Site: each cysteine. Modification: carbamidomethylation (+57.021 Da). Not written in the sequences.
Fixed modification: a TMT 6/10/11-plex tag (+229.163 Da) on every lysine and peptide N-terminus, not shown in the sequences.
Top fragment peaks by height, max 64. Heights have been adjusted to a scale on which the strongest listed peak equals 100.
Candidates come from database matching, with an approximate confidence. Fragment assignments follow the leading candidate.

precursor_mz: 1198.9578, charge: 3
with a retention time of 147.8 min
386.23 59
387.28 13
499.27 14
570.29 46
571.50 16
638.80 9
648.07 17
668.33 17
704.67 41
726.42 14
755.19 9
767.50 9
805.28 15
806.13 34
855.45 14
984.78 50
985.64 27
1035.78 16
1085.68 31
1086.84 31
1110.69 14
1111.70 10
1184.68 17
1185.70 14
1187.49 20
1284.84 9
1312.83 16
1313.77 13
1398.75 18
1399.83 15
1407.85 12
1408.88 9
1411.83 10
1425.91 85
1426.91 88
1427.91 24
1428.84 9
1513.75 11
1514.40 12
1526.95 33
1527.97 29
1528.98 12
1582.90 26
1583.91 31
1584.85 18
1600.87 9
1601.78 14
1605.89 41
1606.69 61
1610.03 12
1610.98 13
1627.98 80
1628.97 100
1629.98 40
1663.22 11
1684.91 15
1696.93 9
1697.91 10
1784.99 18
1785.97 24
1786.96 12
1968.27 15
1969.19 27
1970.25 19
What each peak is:
- y3, 386.23
- y3 13C, 387.28
- y4, 499.27
- y5, 570.29
- y7, 726.42
- b6, 767.50
- y8, 855.45
- y19²⁺, 984.78
- y10, 1085.68
- b9, 1110.69
- b9 13C, 1111.70
- y11, 1184.68
- y11 13C, 1185.70
- a11, 1284.84
- b11, 1312.83
- b11 13C, 1313.77
- b12-H2O, 1407.85
- y14, 1411.83
- b12, 1425.91
- y29²⁺ or b28²⁺, 1513.75
- b13, 1526.95
- b13 13C, 1527.97
- b14-H2O, 1610.03
- b14-NH3, 1610.98
- b14, 1627.98
- b14 13C, 1628.97
- y16, 1684.91
Candidate sequences:
1. ANPGVVDEVTTITTPGECIGAVVTEEGVAINPR (0.99)
Modified residues: only the fixed ones
Calculated mass: 3593.8450 Da
Precursor mass error: +1.8 ppm
Bonds covered: 15 of 32
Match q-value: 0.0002
Protein match: Citrate lyase alpha chain (PAPYR_9652, A0ABQ8U7X2)
Order taken from the database: A1-V6, D7-V9, P15-E17, C18-I19, G20-V22, T24-E25, G27-V28, N31-R33

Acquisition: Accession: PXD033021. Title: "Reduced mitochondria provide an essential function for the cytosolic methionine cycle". The sample analysed here came from Paratrimastix pyriformis. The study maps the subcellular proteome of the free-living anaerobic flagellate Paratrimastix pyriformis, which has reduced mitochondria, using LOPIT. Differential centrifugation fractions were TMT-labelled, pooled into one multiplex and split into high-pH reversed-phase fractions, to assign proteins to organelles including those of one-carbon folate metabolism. Sample conditions: material: cells; tmt channels: differential centrifugation subcellular fractions (LOPIT). Proteins were subjected to digestion with trypsin. These are CID spectra acquired on Orbitrap Fusion. Fragment m/z values are accurate only to about 0.5.